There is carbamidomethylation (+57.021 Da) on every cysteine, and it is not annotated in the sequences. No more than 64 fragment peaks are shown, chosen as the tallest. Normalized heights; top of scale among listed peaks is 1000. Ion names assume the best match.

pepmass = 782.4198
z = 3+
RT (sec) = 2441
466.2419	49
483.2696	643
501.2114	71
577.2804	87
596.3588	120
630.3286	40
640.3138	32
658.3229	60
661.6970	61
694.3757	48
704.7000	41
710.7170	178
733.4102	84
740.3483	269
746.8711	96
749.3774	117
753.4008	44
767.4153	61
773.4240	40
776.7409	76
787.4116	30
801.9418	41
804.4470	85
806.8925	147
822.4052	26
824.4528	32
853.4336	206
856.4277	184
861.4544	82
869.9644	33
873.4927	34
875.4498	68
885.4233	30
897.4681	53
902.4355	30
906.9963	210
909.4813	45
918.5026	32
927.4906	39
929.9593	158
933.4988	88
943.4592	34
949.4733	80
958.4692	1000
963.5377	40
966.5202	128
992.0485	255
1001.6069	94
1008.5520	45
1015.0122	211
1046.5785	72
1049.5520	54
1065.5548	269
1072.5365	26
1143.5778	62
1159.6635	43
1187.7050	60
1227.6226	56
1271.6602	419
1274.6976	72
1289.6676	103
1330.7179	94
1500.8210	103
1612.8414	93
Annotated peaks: y5 = 483.2696; y6 = 596.3588; y7 = 733.4102; y8 = 804.4470; y9 = 933.4988; y10 = 1046.5785; y11 = 1159.6635; y12 = 1274.6976; y15^2+ = 801.9418; y17^2+ = 906.9963; y18^2+ = 963.5377; y19^2+ = 992.0485; y19^3+ = 661.6970; b9 = 943.4592; b15 = 1612.8414; b16^2+ = 875.4498; y5-17 = 466.2419; y8-17 = 787.4116; y16-17^2+ = 869.9644; precursor-17^3+ = 776.7409
Match: TNFGIGH(ox)SIKDLLEAHIPPGGR
Conf.: 70%
Measured neutral mass: 2344.238 Da

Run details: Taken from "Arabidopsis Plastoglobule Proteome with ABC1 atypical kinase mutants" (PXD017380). Species of origin: Arabidopsis thaliana. Enzyme used for proteolysis: trypsin. Mass spectrometer used: Q Exactive.